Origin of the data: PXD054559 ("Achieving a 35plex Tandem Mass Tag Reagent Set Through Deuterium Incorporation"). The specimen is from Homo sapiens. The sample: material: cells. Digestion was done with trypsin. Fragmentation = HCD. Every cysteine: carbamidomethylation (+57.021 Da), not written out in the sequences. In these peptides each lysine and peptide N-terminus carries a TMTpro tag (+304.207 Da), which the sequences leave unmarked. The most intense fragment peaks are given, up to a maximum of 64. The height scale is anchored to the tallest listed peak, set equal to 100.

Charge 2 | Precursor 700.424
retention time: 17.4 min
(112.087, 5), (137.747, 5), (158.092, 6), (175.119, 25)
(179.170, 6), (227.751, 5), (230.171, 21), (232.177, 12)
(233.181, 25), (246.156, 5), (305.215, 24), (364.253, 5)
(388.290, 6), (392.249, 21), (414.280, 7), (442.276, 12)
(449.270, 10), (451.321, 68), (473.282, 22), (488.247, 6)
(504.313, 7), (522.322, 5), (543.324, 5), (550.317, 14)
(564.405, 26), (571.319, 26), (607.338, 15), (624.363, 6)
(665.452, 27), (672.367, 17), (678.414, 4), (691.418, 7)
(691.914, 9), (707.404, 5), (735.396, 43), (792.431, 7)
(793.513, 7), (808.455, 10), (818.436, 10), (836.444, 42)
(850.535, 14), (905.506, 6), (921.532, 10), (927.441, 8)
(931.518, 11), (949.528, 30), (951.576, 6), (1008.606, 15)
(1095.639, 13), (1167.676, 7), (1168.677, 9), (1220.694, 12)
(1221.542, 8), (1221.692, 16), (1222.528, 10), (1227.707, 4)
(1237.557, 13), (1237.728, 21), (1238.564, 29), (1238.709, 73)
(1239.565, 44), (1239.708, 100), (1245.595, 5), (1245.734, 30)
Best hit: SGTGQTIK
Posterior probability: 0.99
Runners-up: nothing close
Modifications: only the fixed ones
Elemental formula: C48[13C]14H108N12[15N]4O19
Calculated monoisotopic mass: 1398.8328 Da
Bonds covered: 7 of 7
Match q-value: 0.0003
Protein match: DnaJ homolog subfamily B member 14 (DNAJB14, Q8TBM8)
Position in protein: 281-288
Organism: Homo sapiens
Neutral mass: 1398.833 Da
Assignments: 305.215 (tag ion); 364.253 (a1); 392.249 (b1); 449.270 (b2); 451.321 (y1); 522.322 (a3); 550.317 (b3); 564.405 (y2); 607.338 (b4); 665.452 (y3); 691.418 (p-H2O++); 691.914 (p-NH3++); 707.404 (a5); 735.396 (b5); 793.513 (y4); 808.455 (a6); 818.436 (b6-H2O); 836.444 (b6); 850.535 (y5); 921.532 (a7); 931.518 (b7-H2O); 949.528 (b7); 951.576 (y6); 1008.606 (y7)